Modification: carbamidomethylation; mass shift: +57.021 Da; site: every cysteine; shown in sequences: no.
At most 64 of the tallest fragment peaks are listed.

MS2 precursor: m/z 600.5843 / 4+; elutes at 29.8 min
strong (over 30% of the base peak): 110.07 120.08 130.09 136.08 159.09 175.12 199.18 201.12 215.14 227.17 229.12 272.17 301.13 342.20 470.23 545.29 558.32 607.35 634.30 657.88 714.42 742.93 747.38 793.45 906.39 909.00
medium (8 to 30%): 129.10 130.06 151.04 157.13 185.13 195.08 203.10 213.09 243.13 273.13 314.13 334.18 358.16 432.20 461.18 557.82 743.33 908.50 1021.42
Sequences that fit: {"LIDLETETGLTVAEIKDINRR": "99%"}
Theoretical neutral mass: 2398.3068 Da; Share of listed intensity explained: 34%; Observed mass: 2398.308 Da; Residues whose order the peaks leave open: L4-E5, T6-E7, A13-R20
What each peak is:
| m/z | ion |
|---|---|
| 175.12 | y1 |
| 199.18 | a2 |
| 227.17 | b2 |
| 342.20 | b3 |
| 358.16 | int DLE |
| 557.82 | y9 2+ |
| 607.35 | y10 2+ |
| 657.88 | y11 2+ |
| 714.42 | y12 2+ |
| 742.93 | y13 2+ |
| 793.45 | y14 2+ |
| 908.50 | y16 2+ |
| 909.00 | y16 2+ isotope |

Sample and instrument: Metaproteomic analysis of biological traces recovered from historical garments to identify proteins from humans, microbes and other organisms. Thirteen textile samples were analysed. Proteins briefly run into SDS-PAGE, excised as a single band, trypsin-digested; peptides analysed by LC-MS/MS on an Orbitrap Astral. The sample: material: biological traces on historical clothing; extract: SDS-PAGE single band, trypsin digest. Protease: trypsin. Mass spectrometer used: Orbitrap Astral.